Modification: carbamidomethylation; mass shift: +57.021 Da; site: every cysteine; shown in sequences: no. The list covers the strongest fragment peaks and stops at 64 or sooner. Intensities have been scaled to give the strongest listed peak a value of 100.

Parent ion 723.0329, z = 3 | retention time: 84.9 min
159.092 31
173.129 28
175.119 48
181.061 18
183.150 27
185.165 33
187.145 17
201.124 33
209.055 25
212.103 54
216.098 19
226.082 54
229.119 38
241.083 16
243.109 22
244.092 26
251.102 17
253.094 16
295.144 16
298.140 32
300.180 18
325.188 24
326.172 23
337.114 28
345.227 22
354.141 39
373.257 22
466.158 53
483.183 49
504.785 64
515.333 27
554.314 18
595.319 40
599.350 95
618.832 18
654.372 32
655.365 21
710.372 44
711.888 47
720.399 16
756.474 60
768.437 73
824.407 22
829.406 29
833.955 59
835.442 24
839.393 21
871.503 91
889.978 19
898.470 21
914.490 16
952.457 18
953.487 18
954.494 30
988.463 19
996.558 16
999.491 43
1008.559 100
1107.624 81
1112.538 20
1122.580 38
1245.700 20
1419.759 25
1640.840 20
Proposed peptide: ENQEMLDSIVHDLQAVGIR
Chance of being right: 0.99
Modifications: none
Chemical formula: C91H151N27O32S
Monoisotopic mass: 2166.0739 Da
Precursor mass error: +1.4 ppm
Matched intensity: 51%
Observed mass: 2166.077 Da
Order taken from the database: E1-N2, S8-I9, L13-Q14, A15-V16, G17-I18
Assigned peaks:
159.092 31 unassigned
173.129 28 internal SI-CO
175.119 48 y_1
181.061 18 unassigned
183.150 27 unassigned
185.165 33 unassigned
187.145 17 unassigned
201.124 33 internal SI
209.055 25 unassigned
212.103 54 unassigned
216.098 19 a_2
226.082 54 b_2-H2O
229.119 38 internal LD
241.083 16 unassigned
243.109 22 internal NQ
244.092 26 b_2
251.102 17 unassigned
253.094 16 internal HD
295.144 16 unassigned
298.140 32 unassigned
300.180 18 unassigned
325.188 24 unassigned
326.172 23 unassigned
337.114 28 unassigned
345.227 22 y_3
354.141 39 b_3-H2O
373.257 22 unassigned
466.158 53 unassigned
483.183 49 b_4-H2O
504.785 64 y_9^2
515.333 27 y_5
554.314 18 y_10^2
595.319 40 unassigned
599.350 95 unassigned
618.832 18 unassigned
654.372 32 y_12^2
655.365 21 unassigned
710.372 44 unassigned
711.888 47 y_13^2
720.399 16 unassigned
756.474 60 y_7
768.437 73 y_14^2
824.407 22 unassigned
829.406 29 unassigned
833.955 59 y_15^2
835.442 24 unassigned
839.393 21 unassigned
871.503 91 y_8
889.978 19 unassigned
898.470 21 y_16^2
914.490 16 unassigned
952.457 18 unassigned
953.487 18 y_17-H2O^2
954.494 30 unassigned
988.463 19 b_18-NH3^2
996.558 16 unassigned
999.491 43 unassigned
1008.559 100 y_9
1107.624 81 y_10
1112.538 20 unassigned
1122.580 38 unassigned
1245.700 20 unassigned
1419.759 25 unassigned
1640.840 20 unassigned

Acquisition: Digest: trypsin. Fragmentation mode: HCD.